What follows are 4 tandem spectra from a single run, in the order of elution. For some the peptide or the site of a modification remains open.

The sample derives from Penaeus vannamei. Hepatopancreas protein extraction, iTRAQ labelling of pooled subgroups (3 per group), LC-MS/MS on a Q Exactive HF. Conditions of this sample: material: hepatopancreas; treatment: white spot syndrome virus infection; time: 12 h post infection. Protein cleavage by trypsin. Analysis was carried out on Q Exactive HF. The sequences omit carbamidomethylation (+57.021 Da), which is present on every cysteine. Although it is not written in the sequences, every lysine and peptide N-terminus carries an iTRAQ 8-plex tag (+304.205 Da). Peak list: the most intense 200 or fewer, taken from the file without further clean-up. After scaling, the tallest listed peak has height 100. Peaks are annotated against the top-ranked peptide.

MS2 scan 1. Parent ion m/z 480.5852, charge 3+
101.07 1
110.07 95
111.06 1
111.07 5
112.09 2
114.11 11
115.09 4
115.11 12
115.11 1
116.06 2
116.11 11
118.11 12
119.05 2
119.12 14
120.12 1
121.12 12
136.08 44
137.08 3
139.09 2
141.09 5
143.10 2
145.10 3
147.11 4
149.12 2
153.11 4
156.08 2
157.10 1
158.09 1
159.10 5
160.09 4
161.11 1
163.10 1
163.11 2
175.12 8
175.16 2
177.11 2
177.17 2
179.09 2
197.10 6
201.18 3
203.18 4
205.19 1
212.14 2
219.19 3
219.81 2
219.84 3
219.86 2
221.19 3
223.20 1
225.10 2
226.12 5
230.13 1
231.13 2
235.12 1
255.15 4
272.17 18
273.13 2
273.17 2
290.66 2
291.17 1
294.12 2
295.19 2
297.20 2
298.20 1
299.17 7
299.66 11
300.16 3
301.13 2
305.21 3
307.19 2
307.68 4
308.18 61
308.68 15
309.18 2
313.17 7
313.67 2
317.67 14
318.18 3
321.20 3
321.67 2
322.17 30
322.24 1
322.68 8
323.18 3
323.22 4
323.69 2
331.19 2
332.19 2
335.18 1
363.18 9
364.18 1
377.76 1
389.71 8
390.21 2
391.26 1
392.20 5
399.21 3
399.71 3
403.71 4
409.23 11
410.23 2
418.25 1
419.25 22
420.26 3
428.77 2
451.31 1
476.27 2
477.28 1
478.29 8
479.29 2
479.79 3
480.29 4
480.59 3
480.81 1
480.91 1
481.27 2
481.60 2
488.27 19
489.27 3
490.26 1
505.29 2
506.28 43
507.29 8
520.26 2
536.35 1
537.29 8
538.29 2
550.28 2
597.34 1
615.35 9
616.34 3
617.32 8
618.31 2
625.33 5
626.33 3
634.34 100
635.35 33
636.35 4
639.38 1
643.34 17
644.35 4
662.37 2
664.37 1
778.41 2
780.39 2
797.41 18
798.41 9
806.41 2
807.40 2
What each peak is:
- imm(Q), 101.07
- imm(H), 110.07
- imm(H) M+1, 111.07
- imm(R-NH3), 112.09
- tag reporter, 114.11
- tag reporter, 115.11
- tag reporter, 115.11
- tag reporter, 116.11
- tag reporter, 118.11
- tag reporter, 119.12
- tag reporter, 120.12
- tag reporter, 121.12
- imm(Y), 136.08
- imm(Y) M+1, 137.08
- y1-NH3+, 158.09
- y1+, 175.12
- int. PH, 235.12
- y5-H2O++, 313.17
- y5++, 322.17
- y5++ M+1, 322.68
- y5++ M+2, 323.18
- y3-NH3+, 392.20
- y6++, 403.71
- y3+, 409.23
- y3+ M+1, 410.23
- a2+, 478.29
- a2+ M+1, 479.29
- prec+++, 480.59
- b2-H2O+, 488.27
- b2-H2O+ M+1, 489.27
- b2+, 506.28
- b2+ M+1, 507.29
- b3-H2O+, 616.34
- b3-NH3+, 617.32
- y5-H2O+, 625.33
- b3+, 634.34
- b3+ M+1, 635.35
- b3+ M+2, 636.35
- y5+, 643.34
- y5+ M+1, 644.35
- b4-NH3+, 780.39
- b4+, 797.41
- b4+ M+1, 798.41
- y6+, 806.41
Interpretation: SNQYSFPHR, probability 60%; SNQYSFHPR, probability 5%
Two adjacent residues could be the other way round.

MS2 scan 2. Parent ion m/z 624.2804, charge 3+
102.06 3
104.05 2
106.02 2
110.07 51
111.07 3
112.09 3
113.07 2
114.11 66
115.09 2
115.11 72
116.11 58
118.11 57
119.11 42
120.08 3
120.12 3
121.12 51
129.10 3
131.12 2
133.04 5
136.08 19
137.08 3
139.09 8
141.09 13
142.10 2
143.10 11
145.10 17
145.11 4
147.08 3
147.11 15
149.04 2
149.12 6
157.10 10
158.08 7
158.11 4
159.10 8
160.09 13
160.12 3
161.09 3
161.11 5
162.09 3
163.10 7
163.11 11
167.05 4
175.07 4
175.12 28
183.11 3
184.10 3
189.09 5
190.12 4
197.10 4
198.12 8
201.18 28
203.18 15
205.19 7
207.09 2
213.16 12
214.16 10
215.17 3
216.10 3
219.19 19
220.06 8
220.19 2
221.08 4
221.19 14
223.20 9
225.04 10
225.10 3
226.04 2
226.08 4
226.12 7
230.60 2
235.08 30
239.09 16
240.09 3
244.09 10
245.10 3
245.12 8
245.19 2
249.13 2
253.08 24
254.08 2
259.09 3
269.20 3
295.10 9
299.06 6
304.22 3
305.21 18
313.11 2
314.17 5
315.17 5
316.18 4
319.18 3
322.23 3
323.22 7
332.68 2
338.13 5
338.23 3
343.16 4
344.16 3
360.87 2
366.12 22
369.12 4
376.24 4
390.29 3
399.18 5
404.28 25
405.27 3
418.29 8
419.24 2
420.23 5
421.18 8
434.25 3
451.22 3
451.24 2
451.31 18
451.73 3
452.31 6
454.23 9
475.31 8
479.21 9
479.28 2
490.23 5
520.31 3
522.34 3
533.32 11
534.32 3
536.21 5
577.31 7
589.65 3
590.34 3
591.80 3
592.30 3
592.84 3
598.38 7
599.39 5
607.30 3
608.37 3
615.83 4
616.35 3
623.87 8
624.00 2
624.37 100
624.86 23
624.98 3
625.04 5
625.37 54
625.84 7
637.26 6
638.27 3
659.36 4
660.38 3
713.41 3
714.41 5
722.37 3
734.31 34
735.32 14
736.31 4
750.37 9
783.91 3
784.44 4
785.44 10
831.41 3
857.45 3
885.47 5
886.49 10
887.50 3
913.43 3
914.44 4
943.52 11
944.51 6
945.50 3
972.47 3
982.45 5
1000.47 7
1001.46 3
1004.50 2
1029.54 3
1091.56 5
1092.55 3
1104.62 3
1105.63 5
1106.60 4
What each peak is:
- imm(M), 104.05
- imm(H), 110.07
- imm(H) M+1, 111.07
- imm(R-NH3), 112.09
- tag reporter, 114.11
- tag reporter, 115.11
- tag reporter, 116.11
- tag reporter, 118.11
- tag reporter, 119.11
- tag reporter, 120.12
- tag reporter, 121.12
- imm(C(cam)), 133.04
- imm(Y), 136.08
- imm(Y) M+1, 137.08
- y1+, 175.12
- b1+, 418.29
- y3+, 421.18
- b2+, 533.32
- b2+ M+1, 534.32
- y4+, 536.21
- b3+, 590.34
- y5+, 637.26
- y5+ M+1, 638.27
- a4+, 722.37
- y6+, 734.31
- y6+ M+1, 735.32
- y6+ M+2, 736.31
- b4+, 750.37
- b5+, 913.43
- a6+, 972.47
- b6-H2O+, 982.45
- b6+, 1000.47
Interpretation: LDGCYSHPTDMDR, probability 99%
PTMs: only the fixed ones
Elemental formula: C70[13C]7H119N22[15N]O27S2
Intensity explained: 36%
Protein: Alpha-galactosidase (C7M84_017177, A0A423SKV4)

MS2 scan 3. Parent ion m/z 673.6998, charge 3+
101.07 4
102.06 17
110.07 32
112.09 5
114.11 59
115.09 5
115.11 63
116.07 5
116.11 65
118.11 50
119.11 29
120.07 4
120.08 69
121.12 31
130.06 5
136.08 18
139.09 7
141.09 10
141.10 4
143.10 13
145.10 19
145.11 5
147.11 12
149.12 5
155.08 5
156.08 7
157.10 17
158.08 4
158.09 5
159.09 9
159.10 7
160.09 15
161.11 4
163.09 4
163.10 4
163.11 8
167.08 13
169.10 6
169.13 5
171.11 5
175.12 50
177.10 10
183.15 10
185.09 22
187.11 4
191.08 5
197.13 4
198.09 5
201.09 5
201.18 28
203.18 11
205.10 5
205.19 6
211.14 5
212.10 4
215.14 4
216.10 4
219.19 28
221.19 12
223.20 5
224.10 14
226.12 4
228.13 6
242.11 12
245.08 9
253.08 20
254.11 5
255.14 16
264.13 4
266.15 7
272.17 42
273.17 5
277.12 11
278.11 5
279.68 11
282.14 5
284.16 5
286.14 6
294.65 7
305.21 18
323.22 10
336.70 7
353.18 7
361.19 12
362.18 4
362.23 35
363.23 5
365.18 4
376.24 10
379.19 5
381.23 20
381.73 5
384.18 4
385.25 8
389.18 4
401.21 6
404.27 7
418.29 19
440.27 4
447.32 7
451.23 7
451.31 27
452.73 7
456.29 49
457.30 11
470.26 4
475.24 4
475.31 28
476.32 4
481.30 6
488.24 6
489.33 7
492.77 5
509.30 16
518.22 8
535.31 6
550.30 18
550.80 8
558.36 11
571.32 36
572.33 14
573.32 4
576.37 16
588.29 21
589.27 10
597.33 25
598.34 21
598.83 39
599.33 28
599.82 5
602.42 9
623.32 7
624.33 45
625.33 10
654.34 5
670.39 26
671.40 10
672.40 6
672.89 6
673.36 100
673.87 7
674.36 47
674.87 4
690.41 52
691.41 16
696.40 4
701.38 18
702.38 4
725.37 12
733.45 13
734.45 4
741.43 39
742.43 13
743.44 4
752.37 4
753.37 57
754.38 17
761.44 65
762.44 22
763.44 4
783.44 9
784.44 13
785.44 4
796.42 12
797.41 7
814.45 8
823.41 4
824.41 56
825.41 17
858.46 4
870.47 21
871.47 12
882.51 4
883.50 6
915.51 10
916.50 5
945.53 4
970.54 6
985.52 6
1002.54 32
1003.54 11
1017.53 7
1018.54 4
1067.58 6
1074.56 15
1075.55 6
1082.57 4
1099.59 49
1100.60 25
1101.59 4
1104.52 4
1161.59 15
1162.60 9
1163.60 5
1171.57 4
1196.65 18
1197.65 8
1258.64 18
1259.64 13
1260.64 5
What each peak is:
- imm(E), 102.06
- imm(R-NH3), 112.09
- tag reporter, 114.11
- tag reporter, 115.11
- tag reporter, 116.11
- tag reporter, 118.11
- tag reporter, 119.11
- tag reporter, 121.12
- y1-NH3+, 158.09
- y1+, 175.12
- int. PSG-H2O, 224.10
- int. PSG, 242.11
- y2-NH3+, 255.14
- y2+, 272.17
- y2+ M+1, 273.17
- int. AVD, 286.14
- b1+, 362.23
- b1+ M+1, 363.23
- int. TNAP, 384.18
- y3+, 385.25
- int. PSGF, 389.18
- a2+, 447.32
- y4+, 456.29
- y4+ M+1, 457.30
- b2+, 475.31
- b2+ M+1, 476.32
- int. PSGFE, 518.22
- b3-H2O+, 558.36
- y5+, 571.32
- y5+ M+1, 572.33
- b3+, 576.37
- y6+, 670.39
- y6+ M+1, 671.40
- y6+ M+2, 672.40
- b4+, 690.41
- b4+ M+1, 691.41
- a5+, 733.45
- a5+ M+1, 734.45
- y7+, 741.43
- y7+ M+1, 742.43
- y7+ M+2, 743.44
- b5+, 761.44
- b5+ M+1, 762.44
- b5+ M+2, 763.44
- y8+, 870.47
- y8+ M+1, 871.47
- b7+, 945.53
- b8-NH3+, 985.52
- b8+, 1002.54
- b8+ M+1, 1003.54
- y9+, 1017.53
- y9+ M+1, 1018.54
- y10+, 1074.56
- y10+ M+1, 1075.55
- y11+, 1161.59
- y11+ M+1, 1162.60
- y11+ M+2, 1163.60
- y12+, 1258.64
- y12+ M+1, 1259.64
- y12+ M+2, 1260.64
Interpretation: GLTNAPSGFEAVDAIPR, probability 99%
PTMs: only the fixed ones
Elemental formula: C82[13C]7H143N24[15N]O28
Intensity explained: 41%
Likely co-fragmented peptide: GFDEAPPSTLLHFER/3 at m/z 674.02, with y3+ 451.23, b2+ 509.30, y4+ 588.29, b3+ 624.33, y5+ 701.38, b4+ 753.37, y6+ 814.45, b5+ 824.41, y7+ 915.51, y9+ 1099.59, y10+ 1196.65

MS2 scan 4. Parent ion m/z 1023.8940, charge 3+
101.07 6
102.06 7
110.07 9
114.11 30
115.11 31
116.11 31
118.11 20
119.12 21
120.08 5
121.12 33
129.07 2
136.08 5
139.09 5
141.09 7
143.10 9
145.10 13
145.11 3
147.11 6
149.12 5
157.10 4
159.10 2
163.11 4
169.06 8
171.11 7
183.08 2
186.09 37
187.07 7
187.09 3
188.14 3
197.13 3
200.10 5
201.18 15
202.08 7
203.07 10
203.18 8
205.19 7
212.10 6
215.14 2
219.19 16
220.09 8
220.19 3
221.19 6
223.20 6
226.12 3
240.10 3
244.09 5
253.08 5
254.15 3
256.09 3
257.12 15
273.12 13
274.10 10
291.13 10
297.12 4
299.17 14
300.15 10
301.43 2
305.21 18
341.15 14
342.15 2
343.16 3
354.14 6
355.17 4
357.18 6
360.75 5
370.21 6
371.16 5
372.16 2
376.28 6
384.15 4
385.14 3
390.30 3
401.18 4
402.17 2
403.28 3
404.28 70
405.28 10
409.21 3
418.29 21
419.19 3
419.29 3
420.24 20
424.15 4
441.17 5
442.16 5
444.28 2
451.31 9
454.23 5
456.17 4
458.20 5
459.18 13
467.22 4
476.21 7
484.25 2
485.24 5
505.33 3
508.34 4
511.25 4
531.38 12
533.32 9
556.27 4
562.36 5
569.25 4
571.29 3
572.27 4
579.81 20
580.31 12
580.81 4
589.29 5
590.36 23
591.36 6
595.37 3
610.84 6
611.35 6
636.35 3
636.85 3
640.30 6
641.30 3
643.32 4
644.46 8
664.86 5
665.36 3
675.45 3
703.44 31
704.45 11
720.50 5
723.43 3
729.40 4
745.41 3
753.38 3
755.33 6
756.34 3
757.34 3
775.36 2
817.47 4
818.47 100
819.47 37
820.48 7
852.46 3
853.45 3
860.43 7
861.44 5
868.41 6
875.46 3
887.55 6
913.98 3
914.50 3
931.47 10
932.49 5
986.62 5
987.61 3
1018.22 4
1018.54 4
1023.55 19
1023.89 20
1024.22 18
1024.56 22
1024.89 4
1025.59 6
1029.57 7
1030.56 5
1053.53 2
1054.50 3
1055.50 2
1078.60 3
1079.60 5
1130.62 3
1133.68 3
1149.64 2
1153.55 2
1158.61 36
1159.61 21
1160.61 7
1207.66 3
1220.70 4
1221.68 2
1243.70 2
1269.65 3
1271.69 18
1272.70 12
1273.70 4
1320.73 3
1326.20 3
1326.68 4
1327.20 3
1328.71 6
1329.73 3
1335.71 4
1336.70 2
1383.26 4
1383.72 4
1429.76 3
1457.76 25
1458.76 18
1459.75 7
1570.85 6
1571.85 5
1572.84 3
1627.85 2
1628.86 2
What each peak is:
- imm(Q), 101.07
- imm(E), 102.06
- imm(H), 110.07
- tag reporter, 114.11
- tag reporter, 115.11
- tag reporter, 116.11
- tag reporter, 118.11
- tag reporter, 119.12
- tag reporter, 121.12
- b1+, 420.24
- y1+, 451.31
- a2+, 505.33
- y2+, 508.34
- b2+, 533.32
- y3+, 595.37
- y4+, 723.43
- y10++, 729.40
- b4+, 745.41
- y5+, 852.46
- b5+, 860.43
- b6+, 931.47
- y7+, 1079.60
- y8+, 1207.66
- y9+, 1320.73
Interpretation: DLPDDAPQELLTHIQNLEQSGK, probability 90%
PTMs: only the fixed ones
Elemental formula: C119[13C]14H217N35[15N]2O45
Intensity explained: 17%
Protein: Sodium/potassium-transporting ATPase subunit beta (C7M84_024398, A0A3R7PTU8)